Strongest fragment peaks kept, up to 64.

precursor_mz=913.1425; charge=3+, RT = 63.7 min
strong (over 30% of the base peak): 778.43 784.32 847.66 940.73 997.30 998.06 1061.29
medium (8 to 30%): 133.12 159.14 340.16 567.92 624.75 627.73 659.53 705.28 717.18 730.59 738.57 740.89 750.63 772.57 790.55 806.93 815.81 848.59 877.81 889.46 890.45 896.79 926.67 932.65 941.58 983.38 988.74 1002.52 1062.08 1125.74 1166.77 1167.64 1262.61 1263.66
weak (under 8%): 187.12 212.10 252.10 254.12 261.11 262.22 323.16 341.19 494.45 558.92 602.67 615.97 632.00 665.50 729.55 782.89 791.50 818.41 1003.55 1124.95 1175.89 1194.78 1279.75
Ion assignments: 705.28 y6; 818.41 y7 +L; 889.46 y8 +A; 1002.52 y9 +I; 1262.61 y11 +PY; 632.00 y11++; 926.67 y16++; 252.10 b2 +(carb)-HA; 494.45 b9++; 567.92 b10++ +F; 624.75 b11++ +L; 738.57 b13++ +LD; 729.55 b13-H2O++; 323.16 a3; 890.45 y8 isotope; 1003.55 y9 isotope; 1263.66 y11 isotope
Putative peptide: (carb)-HAVGPRPQTFLLDPYIALNVDDSR 30%
Neutral mass: 2736.406 Da

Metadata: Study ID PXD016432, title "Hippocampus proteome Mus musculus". The sample derives from Mus musculus. Proteolysis was carried out with trypsin. The mass spectrometer used was Orbitrap Fusion ETD, with HCD as the fragmentation method. Low-resolution MS/MS; allow 0.5 m/z on fragment masses.